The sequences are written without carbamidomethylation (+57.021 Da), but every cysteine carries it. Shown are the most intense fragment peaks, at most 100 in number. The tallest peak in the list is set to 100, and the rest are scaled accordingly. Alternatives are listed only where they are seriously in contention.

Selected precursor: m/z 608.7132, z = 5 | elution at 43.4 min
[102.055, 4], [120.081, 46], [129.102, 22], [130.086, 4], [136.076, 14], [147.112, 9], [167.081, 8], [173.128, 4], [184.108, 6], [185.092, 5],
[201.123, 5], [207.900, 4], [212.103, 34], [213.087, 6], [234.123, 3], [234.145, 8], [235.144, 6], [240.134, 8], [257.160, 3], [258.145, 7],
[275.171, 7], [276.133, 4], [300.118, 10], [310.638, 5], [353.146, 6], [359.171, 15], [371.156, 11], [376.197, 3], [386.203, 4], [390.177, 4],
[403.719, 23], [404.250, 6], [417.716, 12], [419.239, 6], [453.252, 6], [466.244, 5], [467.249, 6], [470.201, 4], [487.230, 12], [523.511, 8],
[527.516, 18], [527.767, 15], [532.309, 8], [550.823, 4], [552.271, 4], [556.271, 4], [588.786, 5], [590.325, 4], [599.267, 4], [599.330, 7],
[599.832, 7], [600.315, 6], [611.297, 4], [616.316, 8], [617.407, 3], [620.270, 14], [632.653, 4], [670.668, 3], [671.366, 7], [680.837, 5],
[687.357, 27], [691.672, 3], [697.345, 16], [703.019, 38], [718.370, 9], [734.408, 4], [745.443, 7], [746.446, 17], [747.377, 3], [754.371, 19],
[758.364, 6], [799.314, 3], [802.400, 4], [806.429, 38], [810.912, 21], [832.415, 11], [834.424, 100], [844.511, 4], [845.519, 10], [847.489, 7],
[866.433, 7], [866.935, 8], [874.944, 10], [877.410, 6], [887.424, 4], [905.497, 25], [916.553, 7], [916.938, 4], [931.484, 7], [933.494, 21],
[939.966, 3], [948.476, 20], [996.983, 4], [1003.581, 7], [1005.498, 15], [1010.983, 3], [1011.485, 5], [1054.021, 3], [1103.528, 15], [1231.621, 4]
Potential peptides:
1. YVRPGGGFVPNFQLFEKGDVNGEKEQK (confidence 99%)
Mods: none | Chemical formula: C138H207N37O41 | Theoretical neutral mass: 3038.5250 Da | Mass error: +1.5 ppm | Explained intensity: 67% | Order not fixed by the main ion series: Y1-R3, P4-G7, G18-D19, G22-E23, K24-E25
Peak labels: imm(E) 102.06 | imm(F) 120.08 | y1-H2O 129.10 | y1-NH3 130.09 | imm(Y) 136.08 | y1 147.11 | int(PN-CO) 184.11 | int(PN) 212.10 | a2 235.14 | y2-H2O 257.16 | y2-NH3 258.15 | y2 275.17 | int(FQ) 276.13 | int(PNF) 359.17 | y3-H2O 386.20 | int(NFQ) 390.18 | b8++ 417.72 | b3 419.24 | y8++ 466.24 | b9++ 467.25 | int(PNFQ) 487.23 | y4 532.31 | y10++ 552.27 | int(PNFQL) 600.32 | y11++ 616.32 | y16+++ 632.65 | y17+++ 670.67 | y12++ 680.84 | b7 687.36 | y18+++ 703.02 | y6 718.37 | int(PNFQLF) 747.38 | y13++ 754.37 | y14-NH3++ 802.40 | a8 806.43 | y14++ 810.91 | y7 832.42 | b8 834.42 | y15-NH3++ 866.43 | y15-NH3++ 13C 866.94 | y15++ 874.94 | a9 905.50 | y8 931.48 | b9 933.49 | y16-NH3++ 939.97 | y16++ 948.48 | y17-NH3++ 996.98 | y17++ 1005.50 | y18++ 1054.02 | y10 1103.53 | y11 1231.62

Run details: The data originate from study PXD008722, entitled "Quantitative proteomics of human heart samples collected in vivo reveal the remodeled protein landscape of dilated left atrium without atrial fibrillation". The analysed material came from Homo sapiens. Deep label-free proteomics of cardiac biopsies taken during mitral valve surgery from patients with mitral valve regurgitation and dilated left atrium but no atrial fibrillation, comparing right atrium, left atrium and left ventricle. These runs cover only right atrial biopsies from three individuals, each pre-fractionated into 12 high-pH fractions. Experimental condition: material: right atrium biopsy; clinical group: mitral valve regurgitation; fraction: 5. Protease for the digest: trypsin. Fragment spectra were generated by HCD and measured on Q Exactive.